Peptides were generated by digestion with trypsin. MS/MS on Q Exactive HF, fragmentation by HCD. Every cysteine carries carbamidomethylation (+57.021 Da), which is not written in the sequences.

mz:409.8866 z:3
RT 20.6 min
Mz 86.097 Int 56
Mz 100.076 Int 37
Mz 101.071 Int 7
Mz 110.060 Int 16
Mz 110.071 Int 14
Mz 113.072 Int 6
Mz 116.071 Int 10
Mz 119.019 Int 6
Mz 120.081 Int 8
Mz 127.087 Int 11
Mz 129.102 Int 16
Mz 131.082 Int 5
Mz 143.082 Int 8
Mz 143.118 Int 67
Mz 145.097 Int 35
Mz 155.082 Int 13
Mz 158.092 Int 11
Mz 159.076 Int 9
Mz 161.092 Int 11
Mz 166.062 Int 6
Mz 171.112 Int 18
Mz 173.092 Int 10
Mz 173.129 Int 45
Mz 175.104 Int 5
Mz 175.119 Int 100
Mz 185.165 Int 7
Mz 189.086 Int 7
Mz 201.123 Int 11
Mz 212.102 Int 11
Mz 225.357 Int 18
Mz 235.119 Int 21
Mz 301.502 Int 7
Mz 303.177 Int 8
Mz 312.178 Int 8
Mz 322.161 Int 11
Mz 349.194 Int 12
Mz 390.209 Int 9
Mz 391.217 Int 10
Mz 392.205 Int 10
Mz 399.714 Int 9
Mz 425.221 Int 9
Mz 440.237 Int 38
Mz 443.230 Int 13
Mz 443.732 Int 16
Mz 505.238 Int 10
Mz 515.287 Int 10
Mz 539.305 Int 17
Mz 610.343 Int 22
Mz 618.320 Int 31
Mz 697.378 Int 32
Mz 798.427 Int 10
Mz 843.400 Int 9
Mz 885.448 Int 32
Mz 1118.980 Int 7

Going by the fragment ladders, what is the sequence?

With a charge of 3+, the precursor at m/z 409.8866 amounts to 1226.638 Da as a neutral molecule.

y-ion series, C-terminus onward, starting at 19.018 (water plus a proton):
y1 175.119: +156.101 = R
y2 303.177: +128.058 = Q
y3 440.237: +137.060 = H
y4 539.305: +99.068 = V
y5 610.343: +71.038 = A
y6 697.378: +87.035 = S
y7 798.427: +101.049 = T
y8 885.448: +87.021 = S
Between the last y ion and the whole peptide (MH+): 342.20 = a gap consistent with R + W

b series (read from the N-terminus; start 1.007, a proton):
b2 173.092: +172.085 = a gap consistent with A + T
b? 618.320: +445.228 = a gap, left open

The complement of y 885.448 lies 170.11 from b 173.092: a gap consistent with A + V, or G + L/I

Sequence with mass gaps: (172.085 Da)(170.11 Da)STSAVHQR.

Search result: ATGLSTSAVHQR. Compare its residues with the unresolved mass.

172.085: AT, 172.085 by calculation
170.11: GL, 170.106 by calculation
Its calculated mass is 1226.637 Da, and the precursor gives 1226.638.

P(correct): 0.99
Fragment ions: 175.119 y_1, 143.118 int GL-CO, 86.097 Imm-L/I, 173.129 int LS-CO, 440.237 y_3, 145.097 a_2, 697.378 y_6, 885.448 y_8, 618.320 b_7, 610.343 y_5, 171.112 int GL, 539.305 y_4, 110.071 Imm-H, 155.082 b_2-H2O, 443.230 y_8^2, 349.194 y_6^2, 161.092 int ST-CO, 201.123 int LS, 158.092 y_1-NH3, 212.102 b_3-H2O, 173.092 b_2, 798.427 y_7, 159.076 int TG, 399.714 y_7^2, 303.177 y_2, 189.086 int ST, 101.071 Imm-Q, 131.082 int TG-CO